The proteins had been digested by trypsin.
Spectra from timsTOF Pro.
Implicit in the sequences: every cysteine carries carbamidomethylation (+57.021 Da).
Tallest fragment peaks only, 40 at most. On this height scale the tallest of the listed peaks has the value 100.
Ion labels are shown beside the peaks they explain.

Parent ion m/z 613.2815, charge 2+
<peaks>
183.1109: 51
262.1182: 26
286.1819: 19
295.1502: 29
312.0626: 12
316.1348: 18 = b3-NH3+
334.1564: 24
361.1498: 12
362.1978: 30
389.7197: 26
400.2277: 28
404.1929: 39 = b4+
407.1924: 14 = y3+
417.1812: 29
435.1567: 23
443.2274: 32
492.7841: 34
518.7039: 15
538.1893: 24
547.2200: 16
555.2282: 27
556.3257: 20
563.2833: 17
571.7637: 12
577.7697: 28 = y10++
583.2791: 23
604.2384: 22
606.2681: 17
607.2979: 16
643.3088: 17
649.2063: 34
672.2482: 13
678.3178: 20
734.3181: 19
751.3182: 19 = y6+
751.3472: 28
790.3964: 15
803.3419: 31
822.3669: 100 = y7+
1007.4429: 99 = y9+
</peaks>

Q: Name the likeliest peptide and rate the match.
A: AFNAASQEMEK 99%

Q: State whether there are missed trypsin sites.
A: None were missed.

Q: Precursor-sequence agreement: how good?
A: m/z calculated: 613.2795. Resulting error: +3.2 ppm.

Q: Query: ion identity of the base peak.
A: The ion at m/z 822.3669 is y7+, corresponding to the last 7 residues (ASQEMEK), charge 1+.

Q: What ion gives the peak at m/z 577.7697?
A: m/z 577.7697 is labelled y10++, which refers to the last 10 residues (FNAASQEMEK), charge 2+.